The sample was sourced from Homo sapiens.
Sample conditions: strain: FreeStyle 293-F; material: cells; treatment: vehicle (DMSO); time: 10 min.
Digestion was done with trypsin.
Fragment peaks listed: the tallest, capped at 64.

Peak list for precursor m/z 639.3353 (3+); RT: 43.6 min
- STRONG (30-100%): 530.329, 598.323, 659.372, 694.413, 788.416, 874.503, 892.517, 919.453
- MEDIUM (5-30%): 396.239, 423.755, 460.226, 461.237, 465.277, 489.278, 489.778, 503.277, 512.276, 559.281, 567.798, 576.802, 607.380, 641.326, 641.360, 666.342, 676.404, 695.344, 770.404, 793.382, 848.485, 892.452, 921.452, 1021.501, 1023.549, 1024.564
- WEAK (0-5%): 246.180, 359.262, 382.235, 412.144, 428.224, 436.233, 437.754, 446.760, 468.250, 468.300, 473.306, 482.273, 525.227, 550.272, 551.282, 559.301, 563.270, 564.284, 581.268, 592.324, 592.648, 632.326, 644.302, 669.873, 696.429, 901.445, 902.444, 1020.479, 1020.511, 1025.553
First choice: [Carbamidomethyl]-ILMPSLSPTMEEGNIVK (75%)
Annotated peaks: 246.180 = y2 | 359.262 = y3 | 473.306 = y4 | 530.329 = y5 | 659.372 = y6 | 788.416 = y7 | 919.453 = y8 | 460.226 = y8++ | 1020.511 = y9 | 559.281 = y10++ | 641.360 = y6-H2O | 770.404 = y7-H2O | 901.445 = y8-H2O | 550.272 = y10-H2O++ | 902.444 = y8-H2O iso1